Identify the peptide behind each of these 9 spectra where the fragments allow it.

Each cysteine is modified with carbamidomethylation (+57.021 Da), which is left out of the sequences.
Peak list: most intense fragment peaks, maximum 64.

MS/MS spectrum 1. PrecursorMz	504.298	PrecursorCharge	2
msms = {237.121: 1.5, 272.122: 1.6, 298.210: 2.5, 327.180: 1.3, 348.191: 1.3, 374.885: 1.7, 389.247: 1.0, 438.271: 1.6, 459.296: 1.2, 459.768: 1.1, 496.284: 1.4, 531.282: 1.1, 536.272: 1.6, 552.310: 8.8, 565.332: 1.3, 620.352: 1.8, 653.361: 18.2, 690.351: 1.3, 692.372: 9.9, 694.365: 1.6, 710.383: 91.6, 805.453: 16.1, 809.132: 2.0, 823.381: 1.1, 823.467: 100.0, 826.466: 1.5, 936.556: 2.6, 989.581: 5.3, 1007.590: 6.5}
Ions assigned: 389.247 = y2 | 552.310 = y3 | 653.361 = y4 | 327.180 = y4 2+ | 710.383 = y5 | 823.467 = y6 | 936.556 = y7 | 298.210 = b3 | 692.372 = y5-H2O | 805.453 = y6-H2O | 459.768 = y7-H2O 2+ | 438.271 = b5-H2O | 1007.590 = precursor | 536.272 = int. GTYK[hydroxyisobutyryl]
Peptide call: ALLGTYK[hydroxyisobutyryl]R (prob. 90%)
Share of listed intensity explained: 91%
Stretches of unproven order: K7-R8

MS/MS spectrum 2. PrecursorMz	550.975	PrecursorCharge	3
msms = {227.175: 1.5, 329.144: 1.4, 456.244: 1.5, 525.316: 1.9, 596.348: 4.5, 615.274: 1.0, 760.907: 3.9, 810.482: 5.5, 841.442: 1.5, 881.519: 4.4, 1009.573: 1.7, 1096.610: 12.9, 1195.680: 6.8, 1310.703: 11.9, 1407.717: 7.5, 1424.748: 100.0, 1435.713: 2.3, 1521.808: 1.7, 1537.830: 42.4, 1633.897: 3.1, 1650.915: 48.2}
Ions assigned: 525.316 = y4 | 596.348 = y5 | 810.482 = y6 | 881.519 = y7 | 1009.573 = y8 | 1096.610 = y9 | 1195.680 = y10 | 1310.703 = y11 | 1424.748 = y12 | 1537.830 = y13 | 227.175 = b2 | 456.244 = b4 | 841.442 = b8 | 1407.717 = y12-NH3 | 760.907 = y13-NH3 2+ | 1650.915 = precursor | 329.144 = int. NDV
Peptide call: ILNDVSQAK[hydroxyisobutyryl]AQHLK (prob. 90%)
Share of listed intensity explained: 97%
Stretches of unproven order: Q11-K14

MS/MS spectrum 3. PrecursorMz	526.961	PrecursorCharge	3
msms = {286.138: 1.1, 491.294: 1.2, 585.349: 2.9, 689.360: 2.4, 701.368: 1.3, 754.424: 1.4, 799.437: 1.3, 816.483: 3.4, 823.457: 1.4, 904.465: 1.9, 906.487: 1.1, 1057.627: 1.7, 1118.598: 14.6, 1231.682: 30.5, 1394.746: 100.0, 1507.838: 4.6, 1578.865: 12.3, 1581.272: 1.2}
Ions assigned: 585.349 = y5 | 904.465 = y8 | 1118.598 = y9 | 1231.682 = y10 | 1394.746 = y11 | 1507.838 = y12 | 754.424 = y12 2+ | 799.437 = y7-H2O | 689.360 = y11-NH3 2+ | 1578.865 = precursor
Peptide call: ALYIK[hydroxyisobutyryl]STMGKPQR (prob. 90%)
Share of listed intensity explained: 93%
Stretches of unproven order: S6-M8, G9-R13

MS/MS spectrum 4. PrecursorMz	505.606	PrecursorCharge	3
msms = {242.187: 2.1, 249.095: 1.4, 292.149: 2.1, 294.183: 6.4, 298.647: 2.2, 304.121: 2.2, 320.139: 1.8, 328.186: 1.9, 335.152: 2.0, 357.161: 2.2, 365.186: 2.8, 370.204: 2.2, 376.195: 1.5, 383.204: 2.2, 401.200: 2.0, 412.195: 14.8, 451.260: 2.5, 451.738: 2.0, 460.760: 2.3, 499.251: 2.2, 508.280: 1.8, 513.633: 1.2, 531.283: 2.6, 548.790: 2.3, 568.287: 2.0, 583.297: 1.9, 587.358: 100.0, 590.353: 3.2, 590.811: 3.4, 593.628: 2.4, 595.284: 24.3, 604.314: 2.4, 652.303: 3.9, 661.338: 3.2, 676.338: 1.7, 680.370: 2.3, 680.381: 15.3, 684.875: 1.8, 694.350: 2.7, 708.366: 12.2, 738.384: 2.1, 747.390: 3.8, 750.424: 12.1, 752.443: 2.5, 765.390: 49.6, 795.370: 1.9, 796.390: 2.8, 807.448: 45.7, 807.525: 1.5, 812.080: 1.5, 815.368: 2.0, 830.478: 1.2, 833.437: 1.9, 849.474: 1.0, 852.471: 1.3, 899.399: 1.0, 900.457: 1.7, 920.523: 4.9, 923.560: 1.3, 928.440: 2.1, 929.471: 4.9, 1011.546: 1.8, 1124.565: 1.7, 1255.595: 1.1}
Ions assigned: 587.358 = y5 | 294.183 = y5 2+ | 750.424 = y6 | 807.448 = y7 | 920.523 = y8 | 460.760 = y8 2+ | 595.284 = b5 | 708.366 = b6 | 765.390 = b7 | 383.204 = b7 2+ | 928.440 = b8 | 1124.565 = b10 | 1255.595 = b11 | 242.187 = y2-H2O | 684.875 = y12-NH3 2+ | 249.095 = b2-H2O | 320.139 = b3-H2O | 747.390 = b7-H2O | 676.338 = b12-NH3 2+ | 680.370 = a6 | 900.457 = a8
Peptide call: EHAGK[Lactyl]IGYPVMIK (prob. 75%)

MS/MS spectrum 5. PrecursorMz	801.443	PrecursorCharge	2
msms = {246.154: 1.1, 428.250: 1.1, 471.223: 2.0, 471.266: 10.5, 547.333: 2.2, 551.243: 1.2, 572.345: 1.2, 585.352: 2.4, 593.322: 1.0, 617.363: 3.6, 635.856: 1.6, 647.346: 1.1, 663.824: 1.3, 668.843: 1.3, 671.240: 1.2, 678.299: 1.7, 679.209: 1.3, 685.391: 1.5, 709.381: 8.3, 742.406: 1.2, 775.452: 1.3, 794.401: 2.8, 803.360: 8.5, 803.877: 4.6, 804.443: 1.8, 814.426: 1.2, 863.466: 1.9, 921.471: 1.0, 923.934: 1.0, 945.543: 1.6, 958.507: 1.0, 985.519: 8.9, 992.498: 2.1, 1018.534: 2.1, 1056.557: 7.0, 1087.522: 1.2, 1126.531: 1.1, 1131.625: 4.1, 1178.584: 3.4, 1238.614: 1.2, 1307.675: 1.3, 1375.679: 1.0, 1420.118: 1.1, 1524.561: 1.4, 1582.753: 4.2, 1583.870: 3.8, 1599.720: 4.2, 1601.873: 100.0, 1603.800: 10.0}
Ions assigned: 246.154 = y2 | 471.266 = y5 | 985.519 = y9 | 1056.557 = y10 | 709.381 = y12 2+ | 617.363 = b5 | 1018.534 = b8 | 1131.625 = b9 | 1601.873 = precursor
Peptide call: IAFK[hydroxyisobutyryl]AWSQLPGAAR (prob. 85%)
Share of listed intensity explained: 63%
Stretches of unproven order: I1-A2, F3-K4, W6-Q8, P10-A12, A13-R14

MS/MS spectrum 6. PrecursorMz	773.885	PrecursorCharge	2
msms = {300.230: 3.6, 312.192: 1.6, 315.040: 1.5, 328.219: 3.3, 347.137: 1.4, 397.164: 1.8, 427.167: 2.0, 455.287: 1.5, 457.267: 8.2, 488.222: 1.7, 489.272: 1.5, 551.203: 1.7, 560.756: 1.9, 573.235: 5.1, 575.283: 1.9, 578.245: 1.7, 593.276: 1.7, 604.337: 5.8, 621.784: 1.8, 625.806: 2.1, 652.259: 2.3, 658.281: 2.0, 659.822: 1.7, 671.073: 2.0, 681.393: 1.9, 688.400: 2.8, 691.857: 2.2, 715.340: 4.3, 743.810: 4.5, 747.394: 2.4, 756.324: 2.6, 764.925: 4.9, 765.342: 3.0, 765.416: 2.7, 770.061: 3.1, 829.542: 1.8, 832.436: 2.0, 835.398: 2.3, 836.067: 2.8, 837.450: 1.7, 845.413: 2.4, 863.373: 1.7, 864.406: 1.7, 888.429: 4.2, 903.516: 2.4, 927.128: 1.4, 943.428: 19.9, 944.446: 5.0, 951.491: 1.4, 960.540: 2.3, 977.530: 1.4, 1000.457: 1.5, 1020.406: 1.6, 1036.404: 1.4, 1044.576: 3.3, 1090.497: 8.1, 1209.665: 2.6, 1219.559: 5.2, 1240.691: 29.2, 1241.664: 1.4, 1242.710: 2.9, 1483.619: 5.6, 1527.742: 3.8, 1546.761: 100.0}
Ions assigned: 715.340 = y6 | 943.428 = y8 | 1090.497 = y9 | 1219.559 = y10 | 328.219 = b2 | 457.267 = b3 | 604.337 = b4 | 832.436 = b6 | 300.230 = a2 | 1546.761 = precursor
Peptide call: K[hydroxyisobutyryl]IEFPMPNEEAR (prob. 40%)

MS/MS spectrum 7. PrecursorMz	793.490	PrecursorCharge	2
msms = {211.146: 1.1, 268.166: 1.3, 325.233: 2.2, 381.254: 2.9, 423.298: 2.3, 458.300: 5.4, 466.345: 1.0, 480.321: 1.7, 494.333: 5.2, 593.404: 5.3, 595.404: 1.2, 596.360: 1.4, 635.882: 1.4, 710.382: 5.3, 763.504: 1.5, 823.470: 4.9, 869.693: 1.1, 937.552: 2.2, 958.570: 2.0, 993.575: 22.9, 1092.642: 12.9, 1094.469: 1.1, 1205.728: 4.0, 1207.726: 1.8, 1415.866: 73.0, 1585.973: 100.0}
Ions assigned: 458.300 = y3 | 710.382 = y5 | 823.470 = y6 | 993.575 = y8 | 1092.642 = y9 | 1205.728 = y10 | 1415.866 = y12 | 268.166 = b3 | 381.254 = b4 | 494.333 = b5 | 593.404 = b6 | 763.504 = b8 | 1207.726 = b12-H2O | 1585.973 = precursor | 211.146 = int. IP | 423.298 = int. PILV | 480.321 = int. PILVG
Peptide call: GIPILVGLLDHPK[hydroxyisobutyryl]K (prob. 85%)
Share of listed intensity explained: 95%
Stretches of unproven order: G1-I2, G7-L8, D10-H11, P12-K14

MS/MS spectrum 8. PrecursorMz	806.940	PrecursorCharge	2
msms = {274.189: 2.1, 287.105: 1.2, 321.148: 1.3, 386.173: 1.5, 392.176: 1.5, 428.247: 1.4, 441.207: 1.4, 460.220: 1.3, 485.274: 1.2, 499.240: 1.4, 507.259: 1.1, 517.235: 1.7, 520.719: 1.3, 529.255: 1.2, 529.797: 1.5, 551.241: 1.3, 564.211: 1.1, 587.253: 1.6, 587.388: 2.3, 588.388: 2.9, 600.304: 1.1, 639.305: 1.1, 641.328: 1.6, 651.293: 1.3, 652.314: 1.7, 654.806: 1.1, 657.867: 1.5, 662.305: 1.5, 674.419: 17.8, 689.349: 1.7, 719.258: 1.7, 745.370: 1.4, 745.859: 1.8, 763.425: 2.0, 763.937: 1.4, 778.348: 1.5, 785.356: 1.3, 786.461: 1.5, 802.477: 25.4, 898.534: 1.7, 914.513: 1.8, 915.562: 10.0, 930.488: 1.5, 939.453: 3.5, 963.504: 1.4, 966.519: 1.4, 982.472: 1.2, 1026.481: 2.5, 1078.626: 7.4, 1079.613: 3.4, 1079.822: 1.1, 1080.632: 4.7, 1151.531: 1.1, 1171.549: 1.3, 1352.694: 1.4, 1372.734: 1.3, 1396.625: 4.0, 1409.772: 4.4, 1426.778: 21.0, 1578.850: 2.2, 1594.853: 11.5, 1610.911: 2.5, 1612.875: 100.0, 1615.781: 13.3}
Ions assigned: 274.189 = y2 | 587.388 = y4 | 674.419 = y5 | 802.477 = y6 | 915.562 = y7 | 1078.626 = y8 | 1426.778 = y12 | 763.425 = y13 2+ | 939.453 = b9 | 1026.481 = b10 | 898.534 = y7-NH3 | 517.235 = b6-H2O | 1612.875 = precursor
Peptide call: SVGGSFYLQSK[hydroxyisobutyryl]VVR (prob. 90%)
Share of listed intensity explained: 65%
Stretches of unproven order: G3-F6, K11-V12, V13-R14

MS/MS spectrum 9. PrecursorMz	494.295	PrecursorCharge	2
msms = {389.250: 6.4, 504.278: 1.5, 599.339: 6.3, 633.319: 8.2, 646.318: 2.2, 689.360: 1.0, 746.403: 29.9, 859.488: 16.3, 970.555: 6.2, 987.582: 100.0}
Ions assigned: 389.250 = y2 | 504.278 = y3 | 633.319 = y4 | 746.403 = y5 | 859.488 = y6 | 599.339 = b5 | 987.582 = precursor
Peptide call: KIIEDK[hydroxyisobutyryl]R (prob. 90%)
Share of listed intensity explained: 95%
Stretches of unproven order: K6-R7

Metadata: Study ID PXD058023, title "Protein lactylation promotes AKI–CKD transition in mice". Species sampled: Mus musculus. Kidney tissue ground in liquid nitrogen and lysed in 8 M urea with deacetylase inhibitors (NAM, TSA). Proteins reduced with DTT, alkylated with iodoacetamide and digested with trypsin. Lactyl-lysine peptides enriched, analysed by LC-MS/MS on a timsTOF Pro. Digestion enzyme: trypsin. The mass spectrometer was timsTOF Pro. Processing: isotope clusters collapsed and converted to charge 1; other peaks left as measured.